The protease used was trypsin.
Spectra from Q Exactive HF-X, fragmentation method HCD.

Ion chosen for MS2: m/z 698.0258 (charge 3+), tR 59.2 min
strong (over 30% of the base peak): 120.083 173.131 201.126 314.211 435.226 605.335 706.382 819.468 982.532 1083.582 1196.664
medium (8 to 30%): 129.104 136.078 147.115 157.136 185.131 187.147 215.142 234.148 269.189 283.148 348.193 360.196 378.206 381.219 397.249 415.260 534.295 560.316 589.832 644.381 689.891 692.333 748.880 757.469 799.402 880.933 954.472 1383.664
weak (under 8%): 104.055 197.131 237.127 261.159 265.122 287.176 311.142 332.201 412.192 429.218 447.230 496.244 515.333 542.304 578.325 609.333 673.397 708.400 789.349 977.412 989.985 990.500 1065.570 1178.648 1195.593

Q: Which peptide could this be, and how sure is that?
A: LAFYTLGMDEKDVLDFSK
Est. probability: 0.99

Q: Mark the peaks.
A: 104.055 (imm(M)); 120.083 (imm(F)); 129.104 (y1-H2O+); 136.078 (imm(Y)); 147.115 (y1+); 157.136 (a2+); 185.131 (b2+); 234.148 (y2+); 332.201 (b3+); 360.196 (internal YTL-H2O); 378.206 (internal YTL); 381.219 (y3+); 412.192 (internal FYT); 435.226 (internal YTLG); 496.244 (y4+); 609.333 (y5+); 692.333 (y12++); 708.400 (y6+); 748.880 (y13++); 799.402 (y14++); 880.933 (y15++); 954.472 (y16++); 989.985 (y17++); 1195.593 (y10+); 1383.664 (y12+)